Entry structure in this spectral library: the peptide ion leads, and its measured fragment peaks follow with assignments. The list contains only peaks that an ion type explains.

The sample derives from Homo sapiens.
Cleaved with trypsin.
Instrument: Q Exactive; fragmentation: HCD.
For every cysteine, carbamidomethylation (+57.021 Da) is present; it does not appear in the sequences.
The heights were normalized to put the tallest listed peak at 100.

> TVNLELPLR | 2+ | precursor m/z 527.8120
1) 102.054,6 <immonium E>
2) 173.127,100 <a2>
3) 175.118,8 <y1>
4) 183.112,2 <b2-H2O>
5) 200.137,11 <NL-CO internal>
6) 201.121,35 <b2>
7) 215.137,12 <LE-CO internal>
8) 228.132,11 <NL internal>
9) 243.132,5 <LE internal>
10) 315.163,14 <b3>
11) 357.172,5 <NLE internal>
12) 368.226,4 <y3-NH3>
13) 385.252,15 <y3>
14) 498.336,20 <y4>
15) 627.377,39 <y5>
16) 740.461,17 <y6>
17) 837.473,40 <y7-NH3>
18) 854.500,90 <y7>
Confidence: 0.99

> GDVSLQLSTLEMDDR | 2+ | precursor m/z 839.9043
1) 101.072,8 <immonium Q>
2) 175.119,20 <y1>
3) 201.124,7 <SL internal>
4) 242.151,20 <LQ internal>
5) 272.123,16 <b3>
6) 290.148,15 <y2>
7) 311.171,7 <SLQ-H2O internal>
8) 329.184,18 <SLQ internal>
9) 341.147,22 <b4-H2O>
10) 359.157,24 <b4>
11) 405.174,9 <y3>
12) 444.248,8 <a5>
13) 454.230,21 <b5-H2O>
14) 472.242,7 <b5>
15) 536.214,19 <y4>
16) 600.304,8 <b6>
17) 665.256,30 <y5>
18) 713.383,7 <b7>
19) 778.343,18 <y6>
20) 879.389,37 <y7>
21) 966.422,100 <y8>
22) 1079.506,81 <y9>
23) 1190.547,7 <y10-NH3>
24) 1207.574,60 <y10>
25) 1320.643,10 <y11>
Confidence: 0.99

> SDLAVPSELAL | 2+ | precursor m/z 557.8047
1) 132.102,25 <y1>
2) 185.129,19 <y2-H2O>
3) 203.139,35 <y2>
4) 314.137,25 <PSE internal>
5) 316.151,45 <b3>
6) 387.189,100 <b4>
7) 427.218,21 <PSEL internal>
8) 629.353,45 <y6>
Confidence: 0.99

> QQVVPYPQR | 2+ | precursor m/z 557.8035
1) 175.119,4 <y1>
2) 239.115,6 <b2-H2O>
3) 240.098,16 <b2-NH3>
4) 257.125,5 <b2>
5) 339.167,33 <b3-NH3>
6) 400.230,5 <y3>
7) 437.251,4 <b4-H2O>
8) 548.802,34 <precursor-H2O 2+>
9) 549.296,22 <precursor-NH3 2+>
10) 660.346,100 <y5>
11) 759.408,16 <y6>
12) 858.482,21 <y7>
Confidence: 0.99

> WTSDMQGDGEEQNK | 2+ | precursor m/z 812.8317
1) 129.103,26 <y1-H2O>
2) 147.114,16 <y1>
3) 159.092,79 <immonium W>
4) 260.140,47 <a2>
5) 288.134,61 <b2>
6) 490.193,13 <b4>
7) 704.319,40 <y6>
8) 804.320,44 <precursor-NH3 2+>
9) 819.352,13 <y7>
10) 876.369,100 <y8>
11) 987.392,38 <y9-NH3>
12) 1004.430,34 <y9>
13) 1135.461,12 <y10>
14) 1337.522,72 <y12>
Confidence: 0.99

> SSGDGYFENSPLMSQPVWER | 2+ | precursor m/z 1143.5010
1) 136.075,11 <immonium Y>
2) 175.117,22 <y1>
3) 304.159,21 <y2>
4) 490.237,36 <y3>
5) 539.204,11 <a6>
6) 549.187,13 <b6-H2O>
7) 567.199,5 <b6>
8) 686.356,100 <y5>
9) 696.257,6 <b7-H2O>
10) 814.409,20 <y6>
11) 843.302,5 <b8>
12) 901.446,51 <y7>
13) 957.348,5 <b9>
14) 1027.351,13 <b10-NH3>
15) 1032.488,26 <y8>
16) 1044.378,18 <b10>
17) 1134.980,13 <precursor-NH3 2+>
18) 1242.617,95 <y10>
19) 1329.648,37 <y11>
20) 1443.688,31 <y12>
21) 1572.736,23 <y13>
22) 1719.784,18 <y14>
Confidence: 0.99